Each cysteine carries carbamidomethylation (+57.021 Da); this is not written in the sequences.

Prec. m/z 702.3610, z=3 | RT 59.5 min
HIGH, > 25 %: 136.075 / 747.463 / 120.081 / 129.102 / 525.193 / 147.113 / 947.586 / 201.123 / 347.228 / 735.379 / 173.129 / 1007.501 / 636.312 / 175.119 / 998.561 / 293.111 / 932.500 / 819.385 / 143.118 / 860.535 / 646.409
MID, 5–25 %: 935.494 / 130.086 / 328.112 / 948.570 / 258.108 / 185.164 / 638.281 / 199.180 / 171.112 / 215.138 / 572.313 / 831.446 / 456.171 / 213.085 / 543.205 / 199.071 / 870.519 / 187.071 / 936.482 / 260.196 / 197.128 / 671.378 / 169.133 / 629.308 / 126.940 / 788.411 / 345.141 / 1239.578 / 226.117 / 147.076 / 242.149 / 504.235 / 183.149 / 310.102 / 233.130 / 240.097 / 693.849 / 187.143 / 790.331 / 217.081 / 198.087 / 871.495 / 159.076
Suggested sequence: KGYLAASSASAYSLVSM(+15.99)VQR
Match probability: 0.90
Mods: oxidation on M17 | Chemical formula: C91H149N25O30S | Monoisotopic mass: 2104.0623 Da | Bond coverage: 7 of 19 | Neutral mass: 2104.061 Da | Residues the ladder does not order: K1-S10, S16-Q19
Peak annotations:
  175.119 y1 +R
  636.312 y5
  735.379 y6 +V
  935.494 y8 +SL
  936.482 b10
  1007.501 b11 +A
  629.308 b13++ +YS
  572.313 y5-CH4SO
  671.378 y6-CH4SO
  871.495 y8-CH4SO
  136.075 imm(Y)

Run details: Proteins were proteolysed with trypsin. Fragmentation was done with HCD.